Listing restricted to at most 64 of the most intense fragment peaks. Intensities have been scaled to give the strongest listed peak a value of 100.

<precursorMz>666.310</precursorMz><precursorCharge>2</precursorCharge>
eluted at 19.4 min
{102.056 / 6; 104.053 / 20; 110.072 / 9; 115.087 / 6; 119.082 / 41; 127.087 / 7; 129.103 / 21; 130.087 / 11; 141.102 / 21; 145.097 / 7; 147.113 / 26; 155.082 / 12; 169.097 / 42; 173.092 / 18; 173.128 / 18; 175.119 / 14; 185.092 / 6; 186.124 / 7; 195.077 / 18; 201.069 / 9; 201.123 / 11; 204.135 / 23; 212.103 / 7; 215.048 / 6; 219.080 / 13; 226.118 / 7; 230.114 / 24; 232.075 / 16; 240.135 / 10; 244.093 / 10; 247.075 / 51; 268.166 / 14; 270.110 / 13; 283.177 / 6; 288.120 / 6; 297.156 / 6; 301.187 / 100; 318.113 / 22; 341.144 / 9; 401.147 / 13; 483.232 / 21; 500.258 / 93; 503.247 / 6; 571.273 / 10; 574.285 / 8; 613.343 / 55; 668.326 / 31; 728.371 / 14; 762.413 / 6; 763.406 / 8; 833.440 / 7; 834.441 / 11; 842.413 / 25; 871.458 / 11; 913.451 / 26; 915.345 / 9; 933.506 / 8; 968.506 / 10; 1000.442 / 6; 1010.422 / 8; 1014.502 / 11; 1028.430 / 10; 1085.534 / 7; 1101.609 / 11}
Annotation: immonium M (104.05), y1 (175.12), a2 (219.08), b2 (247.08), internal DAT-H2O (270.11), internal DAT (288.12), b3 (318.11), b4-H2O (401.15), y4-NH3 (483.23), y4 (500.26), y5 (613.34), y6 (728.37), y7 (842.41), y8 (913.45), y9 (1014.50), y10 (1085.53)
Candidates: {"MDATANDIPNNR": "99%"}
Modified residues: none
Chemical formula: C52H86N18O21S
Calculated monoisotopic mass: 1330.5936 Da
Bond coverage: 8 of 11
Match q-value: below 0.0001
Protein: Protein disulfide-isomerase (PDIA4, A0ABI8A4T8)
Protein's organism: Felis catus
Neutral mass: 1330.605 Da

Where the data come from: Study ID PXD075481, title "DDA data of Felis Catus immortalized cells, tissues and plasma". The biological source of the sample is Felis catus. Recorded for this sample: material: brain tissue; health: healthy. Protease used: trypsin. These are HCD spectra acquired on Q Exactive HF.